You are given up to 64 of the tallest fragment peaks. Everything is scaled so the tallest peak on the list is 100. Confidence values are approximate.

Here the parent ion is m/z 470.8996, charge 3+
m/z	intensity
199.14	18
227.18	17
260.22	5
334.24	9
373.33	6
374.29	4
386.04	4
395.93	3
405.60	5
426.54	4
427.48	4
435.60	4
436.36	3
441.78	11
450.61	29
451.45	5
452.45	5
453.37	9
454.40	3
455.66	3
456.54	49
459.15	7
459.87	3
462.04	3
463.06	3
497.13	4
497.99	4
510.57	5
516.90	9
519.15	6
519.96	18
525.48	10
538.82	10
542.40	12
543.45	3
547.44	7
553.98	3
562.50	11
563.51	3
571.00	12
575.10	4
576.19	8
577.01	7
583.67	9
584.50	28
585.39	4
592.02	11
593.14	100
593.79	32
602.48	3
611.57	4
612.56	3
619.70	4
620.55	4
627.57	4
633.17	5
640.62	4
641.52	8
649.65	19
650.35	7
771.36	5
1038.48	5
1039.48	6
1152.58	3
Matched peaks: a2 199.14, b2 227.18, y2 260.22, y3 373.33, b4-H2O 453.37, b4-H2O M+1 454.40, b9^2+ 519.96, b5 542.40, b5 M+1 543.45, b10^2+ 576.19, y10^2+ 593.14, y5 602.48, b6 641.52, y11^2+ 649.65, b9 1038.48
Interpretation: LLFPAVDDNLLK with an iron(III) ion in place of three protons (+52.911 Da) (unlocalised) (confidence 90%)
Protein: DNA topoisomerase 2-beta (TOP2B, Q02880)
Taxon: Homo sapiens

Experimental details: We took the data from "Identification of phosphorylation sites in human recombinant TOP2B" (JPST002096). Taxonomy: Homo sapiens. Conditions of this sample: strain: HEK293 (protein source); material: recombinant deubiquitinated TOP2B protein, gel band; treatment: ERK2 kinase; method: nano C18 LC-MS/MS, LTQ-Orbitrap Velos Pro, CID top-10. The proteins had been digested by trypsin. Fragmentation type: CID. MS2 resolution: low (0.5 m/z tolerance).